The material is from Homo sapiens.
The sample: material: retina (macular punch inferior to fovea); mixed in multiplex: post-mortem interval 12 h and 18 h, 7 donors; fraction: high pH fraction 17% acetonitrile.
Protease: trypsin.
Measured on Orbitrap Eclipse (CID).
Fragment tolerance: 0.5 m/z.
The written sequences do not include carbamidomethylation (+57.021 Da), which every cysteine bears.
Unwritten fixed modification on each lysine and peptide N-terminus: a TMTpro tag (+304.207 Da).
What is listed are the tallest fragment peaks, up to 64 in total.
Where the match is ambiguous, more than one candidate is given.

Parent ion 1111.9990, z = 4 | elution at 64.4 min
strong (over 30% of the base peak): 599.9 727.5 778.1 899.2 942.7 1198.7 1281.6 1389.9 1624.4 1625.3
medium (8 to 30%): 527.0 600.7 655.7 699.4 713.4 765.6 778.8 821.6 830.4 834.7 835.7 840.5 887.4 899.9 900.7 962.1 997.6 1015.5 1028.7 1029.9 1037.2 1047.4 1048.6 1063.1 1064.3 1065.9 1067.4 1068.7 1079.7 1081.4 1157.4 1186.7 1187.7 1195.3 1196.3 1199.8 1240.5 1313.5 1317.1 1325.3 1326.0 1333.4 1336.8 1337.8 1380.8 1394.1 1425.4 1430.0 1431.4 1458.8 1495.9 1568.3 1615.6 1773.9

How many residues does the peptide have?
34 amino acid residues.

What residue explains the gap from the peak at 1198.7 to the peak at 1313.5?
Gap 114.8: aspartate (D), residue mass 115.0.

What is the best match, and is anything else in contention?
1. DLGHPVEEEDELESGDQEDEDDESEDPGKDLDHI, near certain

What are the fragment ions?
- y8++, 599.9
- b13++, 899.2
- b11++, 778.1
- b26++, 1624.4
- y22++, 1389.9
- y20++, 1281.6
- b4, 727.5
- b14++, 942.7
- y8, 1198.7
- y30+++, 1240.5
- y21++, 1325.3
- b22++, 1394.1
- b10++, 713.4
- b12++, 834.7
- y8 iso1, 1199.8
- b18++, 1157.4
- b21++, 1336.8
- y13++, 887.4
- y25++, 1568.3
- b23++, 1458.8
- y11++, 765.6
- a4, 699.4
- y13, 1773.9
- b16++, 1028.7
- b7++, 527.0
- y22-H2O++, 1380.8
- y9, 1313.5

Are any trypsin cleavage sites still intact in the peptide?
Uncut after K29; total 1.

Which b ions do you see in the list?
b4, b7, b10, b11, b12, b13, b14, b16, b18, b21, b22, b23 and b26.

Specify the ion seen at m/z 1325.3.
The peak at m/z 1325.3 is assigned to y21++, which represents the last 21 residues (SGDQEDEDDESEDPGKDLDHI), charge 2+.